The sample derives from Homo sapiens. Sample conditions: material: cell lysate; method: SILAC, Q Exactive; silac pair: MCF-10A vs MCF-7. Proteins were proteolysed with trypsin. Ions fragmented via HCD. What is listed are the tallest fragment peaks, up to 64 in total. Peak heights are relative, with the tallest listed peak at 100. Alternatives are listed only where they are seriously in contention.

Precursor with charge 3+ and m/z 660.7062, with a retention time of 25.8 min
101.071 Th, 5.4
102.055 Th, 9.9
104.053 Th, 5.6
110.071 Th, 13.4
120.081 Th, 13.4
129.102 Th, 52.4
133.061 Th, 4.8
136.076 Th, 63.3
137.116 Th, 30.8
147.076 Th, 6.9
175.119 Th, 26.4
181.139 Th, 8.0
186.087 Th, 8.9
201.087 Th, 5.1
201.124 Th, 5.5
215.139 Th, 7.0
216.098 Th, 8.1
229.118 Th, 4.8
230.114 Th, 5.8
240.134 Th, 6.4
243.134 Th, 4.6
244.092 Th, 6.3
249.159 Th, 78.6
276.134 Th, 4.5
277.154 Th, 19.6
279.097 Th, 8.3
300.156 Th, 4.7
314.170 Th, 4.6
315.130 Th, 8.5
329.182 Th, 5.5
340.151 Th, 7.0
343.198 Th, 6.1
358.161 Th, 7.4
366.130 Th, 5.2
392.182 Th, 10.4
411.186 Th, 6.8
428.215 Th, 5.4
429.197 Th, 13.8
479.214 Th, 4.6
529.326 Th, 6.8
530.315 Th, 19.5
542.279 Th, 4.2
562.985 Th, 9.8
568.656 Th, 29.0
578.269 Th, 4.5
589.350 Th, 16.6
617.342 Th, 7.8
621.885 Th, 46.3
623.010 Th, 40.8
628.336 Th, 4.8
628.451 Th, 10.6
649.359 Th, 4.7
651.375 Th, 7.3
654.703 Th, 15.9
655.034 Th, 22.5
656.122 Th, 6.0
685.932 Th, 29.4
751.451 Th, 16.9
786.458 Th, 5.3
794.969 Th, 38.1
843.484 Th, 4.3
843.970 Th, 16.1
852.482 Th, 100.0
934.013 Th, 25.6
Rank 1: LYDSMKGKGTRDKVLIR
Estimated confidence: 99%
Other possibilities: none
Calculated monoisotopic mass: 1979.0986 Da
Mass error: -0.9 ppm
Measured neutral mass: 1979.097 Da
Ion assignments: immonium M 104.053 | immonium Y 136.076 | y1 175.119 | a2 249.159 | b2 277.154 | internal YD 279.097 | internal DKV 343.198 | internal YDS 366.130 | b3 392.182 | b4 479.214 | y9++ 529.326 | y14+++ 530.315 | y15+++ 568.656 | y11++ 621.885 | y16+++ 623.010 | y5 628.451 | precursor-H2O+++ 654.703 | precursor-NH3+++ 655.034 | y12++ 685.932 | y13++ 751.451 | y14-NH3++ 786.458 | y14++ 794.969 | y15-H2O++ 843.484 | y15-NH3++ 843.970 | y15++ 852.482 | y16++ 934.013